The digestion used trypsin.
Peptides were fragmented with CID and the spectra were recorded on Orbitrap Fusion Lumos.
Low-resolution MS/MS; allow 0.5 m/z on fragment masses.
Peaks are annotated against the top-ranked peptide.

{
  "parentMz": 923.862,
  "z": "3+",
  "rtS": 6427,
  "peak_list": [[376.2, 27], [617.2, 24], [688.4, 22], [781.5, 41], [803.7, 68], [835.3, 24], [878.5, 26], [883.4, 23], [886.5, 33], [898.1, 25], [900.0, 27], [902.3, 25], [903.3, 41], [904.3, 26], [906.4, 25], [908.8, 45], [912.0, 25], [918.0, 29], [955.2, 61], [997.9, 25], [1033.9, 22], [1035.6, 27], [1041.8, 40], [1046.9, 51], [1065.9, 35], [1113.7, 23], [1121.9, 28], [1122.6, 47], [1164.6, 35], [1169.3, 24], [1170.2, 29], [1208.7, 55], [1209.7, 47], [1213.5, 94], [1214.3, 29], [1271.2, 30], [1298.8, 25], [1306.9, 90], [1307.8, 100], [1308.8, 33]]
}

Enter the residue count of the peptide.
It contains 24 residues.

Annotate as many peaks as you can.
b4 = 617.2; b5 = 688.4; b12++ = 781.5; y15++ = 803.7; b6 = 835.3; b14++ = 886.5; parent-H2O+++ = 918.0; b8 = 1035.6; y19++ = 1041.8; b18++ = 1065.9; b19++ = 1122.6; b9 = 1164.6; y12 = 1208.7; y12 13C = 1209.7; y23++ = 1213.5

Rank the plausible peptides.
1) [TMT6plex]-DSGQAFSLEQLRPLLASSLPLAAR (confidence 99%)